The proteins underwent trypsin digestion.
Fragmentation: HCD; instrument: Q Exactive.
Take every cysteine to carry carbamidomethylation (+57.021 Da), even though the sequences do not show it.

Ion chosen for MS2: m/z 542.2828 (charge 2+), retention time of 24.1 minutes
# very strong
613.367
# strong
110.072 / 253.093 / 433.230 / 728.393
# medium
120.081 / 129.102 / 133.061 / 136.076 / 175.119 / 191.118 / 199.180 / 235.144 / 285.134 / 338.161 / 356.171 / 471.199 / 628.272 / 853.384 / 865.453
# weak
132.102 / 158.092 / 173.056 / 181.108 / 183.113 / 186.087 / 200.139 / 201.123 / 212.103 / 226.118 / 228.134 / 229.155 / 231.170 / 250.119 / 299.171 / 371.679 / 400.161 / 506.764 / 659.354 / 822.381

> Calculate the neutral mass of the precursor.
That works out to 1082.551 Da: (m/z − 1.00728) × 2.

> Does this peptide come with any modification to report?
No, none.

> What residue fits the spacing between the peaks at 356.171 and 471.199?
Observed difference: 115.028. Matching residue: aspartate (D). Residue mass: 115.027.

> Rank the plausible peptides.
AFHDPLLDR - 99%

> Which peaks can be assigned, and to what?
613.37 y(5), 110.07 immonium H, 253.09 internal HD, 433.23 y(7)^2, 728.39 y(6), 120.08 immonium F, 175.12 y(1), 356.17 b(3), 191.12 a(2), 471.20 b(4), 338.16 b(3)-18, 865.45 y(7), 285.13 internal FH, 400.16 internal FHD, 506.76 y(8)^2, 158.09 y(1)-17

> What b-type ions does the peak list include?
b3 and b4.